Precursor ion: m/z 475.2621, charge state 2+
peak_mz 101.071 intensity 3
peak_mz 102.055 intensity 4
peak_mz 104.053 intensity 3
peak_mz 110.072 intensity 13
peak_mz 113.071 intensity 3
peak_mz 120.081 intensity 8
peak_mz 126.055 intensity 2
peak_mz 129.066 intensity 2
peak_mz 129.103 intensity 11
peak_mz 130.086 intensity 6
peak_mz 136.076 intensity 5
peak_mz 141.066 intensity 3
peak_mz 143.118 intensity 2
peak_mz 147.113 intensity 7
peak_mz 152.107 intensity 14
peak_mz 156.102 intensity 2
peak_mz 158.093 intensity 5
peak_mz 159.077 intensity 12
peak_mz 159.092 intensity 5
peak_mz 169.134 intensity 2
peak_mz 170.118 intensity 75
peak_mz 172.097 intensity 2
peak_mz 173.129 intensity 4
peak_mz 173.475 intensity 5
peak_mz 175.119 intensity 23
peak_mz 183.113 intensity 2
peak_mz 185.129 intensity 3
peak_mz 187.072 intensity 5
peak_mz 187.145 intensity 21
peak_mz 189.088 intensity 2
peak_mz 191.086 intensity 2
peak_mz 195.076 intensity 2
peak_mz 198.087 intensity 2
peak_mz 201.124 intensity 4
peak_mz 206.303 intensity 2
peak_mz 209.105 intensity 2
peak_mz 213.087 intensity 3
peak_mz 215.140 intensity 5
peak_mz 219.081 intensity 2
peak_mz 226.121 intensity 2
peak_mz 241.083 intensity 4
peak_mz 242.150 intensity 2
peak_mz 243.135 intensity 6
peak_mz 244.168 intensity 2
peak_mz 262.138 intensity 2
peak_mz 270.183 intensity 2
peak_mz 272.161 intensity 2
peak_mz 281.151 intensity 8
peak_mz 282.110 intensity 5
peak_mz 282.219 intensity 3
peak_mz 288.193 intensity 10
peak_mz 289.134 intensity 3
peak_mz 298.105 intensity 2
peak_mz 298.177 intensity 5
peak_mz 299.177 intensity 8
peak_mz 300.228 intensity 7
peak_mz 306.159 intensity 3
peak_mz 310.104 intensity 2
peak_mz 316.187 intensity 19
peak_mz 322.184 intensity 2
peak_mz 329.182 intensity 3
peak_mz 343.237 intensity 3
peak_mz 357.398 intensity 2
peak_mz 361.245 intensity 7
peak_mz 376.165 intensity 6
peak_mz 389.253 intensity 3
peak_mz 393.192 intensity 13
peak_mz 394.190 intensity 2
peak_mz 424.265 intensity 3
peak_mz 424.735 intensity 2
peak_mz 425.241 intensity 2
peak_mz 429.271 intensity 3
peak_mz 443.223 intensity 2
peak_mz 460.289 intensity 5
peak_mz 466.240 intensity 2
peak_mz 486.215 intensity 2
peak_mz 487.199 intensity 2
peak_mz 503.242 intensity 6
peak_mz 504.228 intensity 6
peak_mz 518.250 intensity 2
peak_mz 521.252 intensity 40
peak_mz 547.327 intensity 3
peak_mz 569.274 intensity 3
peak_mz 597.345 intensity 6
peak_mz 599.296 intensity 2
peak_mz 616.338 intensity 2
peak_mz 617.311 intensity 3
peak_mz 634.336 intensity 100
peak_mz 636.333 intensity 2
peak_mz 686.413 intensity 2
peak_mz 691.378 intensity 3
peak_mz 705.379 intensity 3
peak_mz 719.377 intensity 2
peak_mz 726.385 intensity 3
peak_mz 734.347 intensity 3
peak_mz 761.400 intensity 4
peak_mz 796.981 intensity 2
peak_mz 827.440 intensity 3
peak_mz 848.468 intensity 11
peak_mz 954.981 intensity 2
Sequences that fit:
1. TK[hydroxyisobutyryl]IQSMR | 90%
Modifications: hydroxyisobutyrylation on K2
Formula: C39H72N12O13S
Error: +3.6 ppm
Matched intensity: 42%
Backbone bonds with an ion: 6 of 6
Protein match: Adenylate cyclase type 9 (Adcy9, P51830)
Residues: 1019-1025
Residues the ladder does not order: none
Assignments:
101.071 Q immonium
104.053 M immonium
158.093 y1-NH3
175.119 y1
191.086 int(SM-CO)
219.081 int(SM)
242.150 int(IQ)
288.193 a2
289.134 y2-NH3
298.177 b2-H2O
306.159 y2
316.187 b2
329.182 int(IQS)
376.165 y3-NH3
393.192 y3
424.735 y6²⁺
429.271 b3
503.242 y4-H2O
504.228 y4-NH3
521.252 y4
617.311 y5-NH3
634.336 y5
848.468 y6

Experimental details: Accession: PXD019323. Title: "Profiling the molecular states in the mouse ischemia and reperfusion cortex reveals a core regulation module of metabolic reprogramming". Taxonomy: Mus musculus. Proteolysis was carried out with trypsin. The spectra come from Q Exactive Plus, and fragmentation was by HCD.